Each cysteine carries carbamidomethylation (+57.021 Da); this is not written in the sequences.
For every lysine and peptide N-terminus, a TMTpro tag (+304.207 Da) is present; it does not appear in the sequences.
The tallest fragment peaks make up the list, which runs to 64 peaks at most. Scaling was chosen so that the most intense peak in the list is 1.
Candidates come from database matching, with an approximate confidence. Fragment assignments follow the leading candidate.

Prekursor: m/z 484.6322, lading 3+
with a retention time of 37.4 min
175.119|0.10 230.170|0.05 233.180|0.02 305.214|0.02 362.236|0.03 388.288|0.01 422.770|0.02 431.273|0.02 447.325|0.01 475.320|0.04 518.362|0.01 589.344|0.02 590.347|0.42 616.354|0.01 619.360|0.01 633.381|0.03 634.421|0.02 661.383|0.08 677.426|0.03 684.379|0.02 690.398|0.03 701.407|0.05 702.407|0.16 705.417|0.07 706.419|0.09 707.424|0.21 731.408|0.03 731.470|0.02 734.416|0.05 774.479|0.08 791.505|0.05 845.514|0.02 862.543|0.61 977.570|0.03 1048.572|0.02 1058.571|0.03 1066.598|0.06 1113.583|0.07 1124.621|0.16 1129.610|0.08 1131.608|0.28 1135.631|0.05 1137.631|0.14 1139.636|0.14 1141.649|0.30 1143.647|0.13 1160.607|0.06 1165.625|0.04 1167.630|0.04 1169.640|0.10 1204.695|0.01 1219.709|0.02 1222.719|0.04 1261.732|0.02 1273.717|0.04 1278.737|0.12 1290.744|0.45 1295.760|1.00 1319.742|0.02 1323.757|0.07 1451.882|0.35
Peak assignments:
  175.119 y1
  791.505 y4
  862.543 y5
  977.570 y6
  362.236 b1
  475.320 b2
  590.347 b3
  661.383 b4
  677.426 y3-NH3
  774.479 y4-NH3
  845.514 y5-NH3
  422.770 y5-H2O++
  447.325 a2
  1451.882 prec
  305.214 tag ion
Plausible peptides:
1. GLDAPSKR (confidence 0.99)
Modified residues: only the fixed ones; Chemical formula: C51[13C]14H112N14[15N]4O18; Share of listed intensity explained: 30%; Bonds covered: 5 of 7; Stretches of unproven order: P5-K7

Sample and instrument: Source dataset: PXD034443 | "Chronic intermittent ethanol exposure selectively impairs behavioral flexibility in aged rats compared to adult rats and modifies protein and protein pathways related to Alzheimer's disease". The sample material stems from Rattus norvegicus. Hippocampus homogenized in 8 M urea/HEPES by sonication, reduced with TCEP, alkylated with iodoacetamide, trypsin digested; TMTpro labelled, fractionated, phosphopeptides enriched for phospho runs; analysed on Q Exactive HF. Sample conditions: material: hippocampus; time: young adult (8 weeks old at start); tmt mix: ethanol gavage and water gavage rats; fraction: 8. Enzymatic digestion was performed using trypsin. Instrument for these spectra: Q Exactive HF.